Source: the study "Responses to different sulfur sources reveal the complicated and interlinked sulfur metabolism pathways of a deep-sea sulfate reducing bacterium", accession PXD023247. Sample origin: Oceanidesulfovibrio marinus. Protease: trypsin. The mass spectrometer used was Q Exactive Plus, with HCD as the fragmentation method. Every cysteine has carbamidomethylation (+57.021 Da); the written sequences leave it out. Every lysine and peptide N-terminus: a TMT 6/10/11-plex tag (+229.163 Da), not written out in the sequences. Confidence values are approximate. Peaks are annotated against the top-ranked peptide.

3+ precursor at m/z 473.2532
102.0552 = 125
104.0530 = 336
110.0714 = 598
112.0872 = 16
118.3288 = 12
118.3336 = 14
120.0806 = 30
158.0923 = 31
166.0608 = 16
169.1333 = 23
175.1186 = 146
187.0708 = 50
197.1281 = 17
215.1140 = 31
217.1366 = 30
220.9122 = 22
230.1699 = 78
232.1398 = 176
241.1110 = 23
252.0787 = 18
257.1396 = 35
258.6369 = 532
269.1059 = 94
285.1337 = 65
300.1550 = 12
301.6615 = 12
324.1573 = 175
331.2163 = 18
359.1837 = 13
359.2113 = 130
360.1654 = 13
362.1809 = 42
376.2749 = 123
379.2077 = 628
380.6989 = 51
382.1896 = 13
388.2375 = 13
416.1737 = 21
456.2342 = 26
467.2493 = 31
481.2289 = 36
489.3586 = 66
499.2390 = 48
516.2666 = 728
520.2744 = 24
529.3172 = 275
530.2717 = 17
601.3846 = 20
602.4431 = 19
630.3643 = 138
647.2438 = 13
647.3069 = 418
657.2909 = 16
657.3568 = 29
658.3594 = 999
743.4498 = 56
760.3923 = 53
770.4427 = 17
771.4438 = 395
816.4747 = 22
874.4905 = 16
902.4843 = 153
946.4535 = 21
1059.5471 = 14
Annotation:
175.1186: y1
232.1398: y2
379.2077: y3
516.2666: y4
258.6369: y4²⁺
647.3069: y5
324.1573: y5²⁺
760.3923: y6
380.6989: y6²⁺
946.4535: y8
1059.5471: y9
530.2717: y9²⁺
359.2113: b1
529.3172: b3
658.3594: b4
771.4438: b5
902.4843: b6
520.2744: b7²⁺
158.0923: y1-NH3
215.1140: y2-NH3
362.1809: y3-NH3
499.2390: y4-NH3
331.2163: a1
630.3643: a4
743.4498: a5
874.4905: a6
467.2493: parent-H2O³⁺
187.0708: GE internal
241.1110: MH-CO internal
257.1396: HF-CO internal
269.1059: MH internal
285.1337: HF internal
300.1550: LGE internal
382.1896: IMH internal
416.1737: MHF internal
102.0552: Imm-E
104.0530: Imm-M
110.0714: Imm-H
112.0872: Imm-R-NH3
120.0806: Imm-F
230.1699: tag ion
Putative peptide: ELGEIMHFGR, probability 99%
Mods: only the fixed ones; Bond coverage: 9 of 9; Protein's organism: Oceanidesulfovibrio marinus